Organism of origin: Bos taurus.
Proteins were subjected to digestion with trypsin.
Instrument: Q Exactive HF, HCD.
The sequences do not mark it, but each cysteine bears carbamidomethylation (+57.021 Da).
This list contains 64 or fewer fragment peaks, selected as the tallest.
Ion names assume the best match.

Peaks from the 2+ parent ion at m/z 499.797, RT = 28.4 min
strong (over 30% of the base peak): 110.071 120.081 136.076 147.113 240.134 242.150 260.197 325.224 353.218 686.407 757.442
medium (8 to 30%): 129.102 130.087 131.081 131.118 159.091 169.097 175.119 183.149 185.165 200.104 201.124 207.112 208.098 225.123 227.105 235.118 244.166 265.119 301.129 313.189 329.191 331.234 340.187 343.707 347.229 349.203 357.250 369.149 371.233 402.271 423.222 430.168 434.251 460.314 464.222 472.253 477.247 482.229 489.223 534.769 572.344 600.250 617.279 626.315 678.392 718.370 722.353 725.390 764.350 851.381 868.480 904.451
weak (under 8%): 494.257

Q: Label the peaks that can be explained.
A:
147.11	y1
347.23	y3
460.31	y4
686.41	y6
343.71	y6++
757.44	y7
242.15	b2
313.19	b3
129.10	y1-H2O
130.09	y1-NH3
868.48	y8-NH3
434.25	y8-H2O++
225.12	b2-NH3
340.19	internal-PEL

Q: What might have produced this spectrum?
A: LQAPELTVK (0.99)

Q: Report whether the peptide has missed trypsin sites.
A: Zero.